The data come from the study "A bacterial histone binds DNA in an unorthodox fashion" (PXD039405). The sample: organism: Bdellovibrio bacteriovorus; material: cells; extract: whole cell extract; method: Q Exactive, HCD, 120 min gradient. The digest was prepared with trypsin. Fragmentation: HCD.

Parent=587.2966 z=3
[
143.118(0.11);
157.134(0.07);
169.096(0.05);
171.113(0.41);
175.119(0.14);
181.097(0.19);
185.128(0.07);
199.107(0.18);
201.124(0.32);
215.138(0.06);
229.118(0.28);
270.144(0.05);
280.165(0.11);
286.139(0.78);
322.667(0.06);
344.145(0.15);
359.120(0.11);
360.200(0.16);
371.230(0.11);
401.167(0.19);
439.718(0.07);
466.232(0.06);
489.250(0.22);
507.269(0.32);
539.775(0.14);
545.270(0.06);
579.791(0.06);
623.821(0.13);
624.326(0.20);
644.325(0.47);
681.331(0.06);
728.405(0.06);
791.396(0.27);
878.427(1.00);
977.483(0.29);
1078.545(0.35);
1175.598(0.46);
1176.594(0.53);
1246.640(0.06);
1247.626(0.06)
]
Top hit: LGDLDAPTVSFHFANR (almost certain, 99%)
Chemical formula: C79H118N22O24
Monoisotopic mass: 1758.8689 Da
Error: -0.5 ppm
Bond coverage: 13 of 15
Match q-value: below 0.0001
Observed mass: 1758.868 Da
Order not shown by the fragments: L1-G2, A14-N15
Peak annotations: 175.119 (y1) | 360.200 (y3) | 507.269 (y4) | 644.325 (y5) | 322.667 (y5++) | 791.396 (y6) | 878.427 (y7) | 439.718 (y7++) | 489.250 (y8++) | 1078.545 (y9) | 539.775 (y9++) | 1175.598 (y10) | 1246.640 (y11) | 623.821 (y11++) | 681.331 (y12++) | 171.113 (b2) | 286.139 (b3) | 579.791 (y10-NH3++) | 143.118 (a2) | 169.096 (int. AP) | 181.097 (int. PT-H2O) | 199.107 (int. PT) | 201.124 (int. TV) | 229.118 (int. DL) | 270.144 (int. APT) | 344.145 (int. DLD) | 401.167 (int. GDLD) | 624.326 (y11++ 13C) | 1176.594 (y10 13C)